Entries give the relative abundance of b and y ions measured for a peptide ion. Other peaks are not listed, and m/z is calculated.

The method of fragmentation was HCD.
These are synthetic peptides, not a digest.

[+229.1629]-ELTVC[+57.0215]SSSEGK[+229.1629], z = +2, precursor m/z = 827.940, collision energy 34
359.213 / 1.00 = b1; 376.276 / 0.36 = y1; 433.297 / 0.76 = y2; 472.297 / 0.63 = b2;
562.340 / 0.18 = y3; 573.345 / 0.87 = b3; 649.372 / 0.28 = y4; 672.413 / 0.45 = b4;
736.404 / 0.30 = y5; 823.436 / 0.37 = y6; 832.444 / 0.27 = b5; 919.476 / 0.18 = b6;
983.467 / 0.64 = y7; 1082.535 / 0.30 = y8; 1093.540 / 0.07 = b8; 1183.583 / 0.35 = y9;
1222.582 / 0.11 = b9; 1296.667 / 0.18 = y10

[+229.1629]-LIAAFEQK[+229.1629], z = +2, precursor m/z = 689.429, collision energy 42
343.254 / 1.00 = b1; 376.276 / 0.27 = y1; 456.338 / 0.38 = b2; 504.334 / 0.19 = y2;
527.375 / 0.32 = b3; 598.413 / 0.21 = b4; 633.377 / 0.11 = y3; 745.481 / 0.08 = b5;
780.445 / 0.10 = y4; 851.482 / 0.08 = y5; 874.524 / 0.07 = b6; 922.520 / 0.12 = y6;
1002.582 / 0.02 = b7; 1035.604 / 0.07 = y7

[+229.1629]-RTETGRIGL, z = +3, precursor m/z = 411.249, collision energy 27
132.102 / 0.38 = y1; 189.123 / 0.48 = y2; 193.639 / 0.21 = b1++; 244.163 / 0.16 = b2++;
258.169 / 0.07 = y5++; 308.684 / 0.67 = b3++; 359.208 / 0.28 = b4++; 373.214 / 0.64 = y7++;
387.719 / 0.07 = b5++; 465.770 / 0.07 = b6++; 487.319 / 0.07 = b2; 515.330 / 0.86 = y5;
616.378 / 1.00 = y6; 745.420 / 0.14 = y7; 846.468 / 0.09 = y8

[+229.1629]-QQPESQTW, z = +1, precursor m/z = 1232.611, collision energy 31
205.097 / 0.01 = y1; 306.145 / 0.03 = y2; 358.229 / 0.48 = b1; 434.203 / 0.01 = y3;
486.287 / 1.00 = b2; 583.340 / 0.04 = b3; 712.383 / 0.34 = b4; 747.331 / 0.17 = y6;
799.415 / 0.23 = b5; 875.389 / 0.03 = y7; 927.473 / 0.37 = b6; 1028.521 / 0.25 = b7

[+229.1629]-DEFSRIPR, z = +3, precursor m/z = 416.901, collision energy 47
136.589 / 0.02 = y2++; 175.119 / 0.94 = y1; 193.132 / 0.04 = y3++; 271.182 / 0.04 = y4++;
272.172 / 0.72 = y2; 314.698 / 0.03 = y5++; 345.197 / 1.00 = b1; 385.256 / 0.22 = y3;
388.232 / 0.09 = y6++; 432.724 / 0.12 = b5++; 452.754 / 0.08 = y7++; 474.240 / 0.66 = b2;
621.308 / 0.13 = b3; 708.340 / 0.05 = b4

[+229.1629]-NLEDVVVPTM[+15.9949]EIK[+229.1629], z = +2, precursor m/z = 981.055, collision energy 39
344.213 / 0.48 = b1; 376.276 / 0.55 = y1; 457.297 / 0.23 = b2; 489.360 / 0.27 = y2;
586.340 / 0.24 = b3; 618.402 / 0.10 = y3; 701.367 / 1.00 = b4; 765.438 / 0.01 = y4;
800.435 / 0.59 = b5; 963.538 / 0.12 = y6; 998.572 / 0.51 = b7; 1062.607 / 0.02 = y7

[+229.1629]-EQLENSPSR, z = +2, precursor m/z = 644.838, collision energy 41
175.119 / 0.96 = y1; 359.213 / 1.00 = b1; 446.236 / 0.18 = y4; 487.271 / 0.82 = b2;
560.279 / 0.39 = y5; 600.355 / 0.65 = b3; 689.321 / 0.13 = y6; 729.398 / 0.80 = b4;
802.405 / 0.24 = y7; 843.441 / 0.73 = b5; 930.473 / 0.91 = b6

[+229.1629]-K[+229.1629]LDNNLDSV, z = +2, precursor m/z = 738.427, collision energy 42
118.086 / 0.05 = y1; 205.118 / 0.16 = y2; 465.295 / 0.49 = b4++; 522.316 / 1.00 = b5++;
578.858 / 0.16 = b6++; 587.428 / 0.13 = b1; 636.372 / 0.74 = b7++; 679.888 / 0.02 = b8++;
700.512 / 0.02 = b2; 815.539 / 0.11 = b3; 929.582 / 0.07 = b4; 1043.625 / 0.11 = b5;
1271.736 / 0.02 = b7

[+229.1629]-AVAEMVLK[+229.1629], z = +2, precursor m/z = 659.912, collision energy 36
301.207 / 1.00 = b1; 376.276 / 0.80 = y1; 400.276 / 0.76 = b2; 471.313 / 0.38 = b3;
489.360 / 0.66 = y2; 588.428 / 0.40 = y3; 600.355 / 0.78 = b4; 719.469 / 0.50 = y4;
731.396 / 0.74 = b5; 830.464 / 0.77 = b6; 848.511 / 0.34 = y5; 919.548 / 0.67 = y6;
943.548 / 0.41 = b7; 1018.617 / 0.43 = y7

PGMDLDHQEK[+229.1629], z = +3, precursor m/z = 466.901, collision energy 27
155.081 / 0.25 = b2; 286.122 / 0.04 = b3; 317.192 / 0.05 = y3++; 376.276 / 0.36 = y1;
383.663 / 0.09 = b7++; 385.722 / 0.30 = y4++; 401.149 / 0.12 = b4; 443.235 / 0.12 = y5++;
447.692 / 0.11 = b8++; 499.777 / 0.16 = y6++; 505.318 / 0.38 = y2; 557.291 / 0.26 = y7++;
622.811 / 0.30 = y8++; 629.260 / 0.11 = b6; 633.377 / 0.26 = y3; 651.321 / 1.00 = y9++;
766.319 / 0.06 = b7; 770.436 / 0.03 = y4; 885.463 / 0.03 = y5

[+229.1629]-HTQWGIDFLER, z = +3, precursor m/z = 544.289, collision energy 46
175.119 / 0.81 = y1; 184.118 / 0.33 = b1++; 234.642 / 0.09 = b2++; 298.671 / 0.06 = b3++;
304.162 / 0.14 = y2; 367.229 / 1.00 = b1; 391.711 / 0.01 = b4++; 417.246 / 0.18 = y3;
420.222 / 0.17 = b5++; 468.277 / 0.43 = b2; 564.314 / 0.81 = y4; 596.335 / 0.34 = b3;
679.341 / 0.41 = y5; 782.415 / 0.04 = b4; 792.425 / 0.08 = y6; 839.436 / 0.05 = b5;
849.446 / 0.29 = y7; 1035.526 / 0.07 = y8

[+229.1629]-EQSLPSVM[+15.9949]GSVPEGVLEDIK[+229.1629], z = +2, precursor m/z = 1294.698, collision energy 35
359.213 / 0.16 = b1; 376.276 / 0.41 = y1; 487.271 / 0.20 = b2; 489.360 / 0.61 = y2;
574.303 / 0.62 = b3; 604.387 / 0.18 = y3; 687.387 / 1.00 = b4; 733.429 / 0.13 = y4;
784.440 / 0.04 = b5; 846.513 / 0.18 = y5; 871.472 / 0.19 = b6; 970.541 / 0.26 = b7;
1002.603 / 0.22 = y7; 1117.576 / 0.04 = b8; 1131.646 / 0.03 = y8; 1228.699 / 0.99 = y9;
1261.630 / 0.09 = b10; 1327.767 / 0.11 = y10; 1360.698 / 0.16 = b11; 1414.799 / 0.06 = y11;
1471.821 / 0.13 = y12; 1618.856 / 0.07 = y13; 1902.009 / 0.07 = y16

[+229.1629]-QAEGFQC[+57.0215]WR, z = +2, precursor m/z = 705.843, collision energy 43
175.119 / 0.91 = y1; 358.229 / 1.00 = b1; 361.198 / 0.31 = y2; 429.266 / 0.41 = b2;
521.229 / 0.12 = y3; 558.308 / 0.45 = b3; 615.330 / 0.80 = b4; 649.287 / 0.07 = y4;
762.398 / 0.32 = b5; 796.356 / 0.04 = y5; 853.377 / 0.28 = y6; 890.457 / 0.15 = b6;
982.420 / 0.06 = y7; 1050.488 / 0.02 = b7; 1053.457 / 0.12 = y8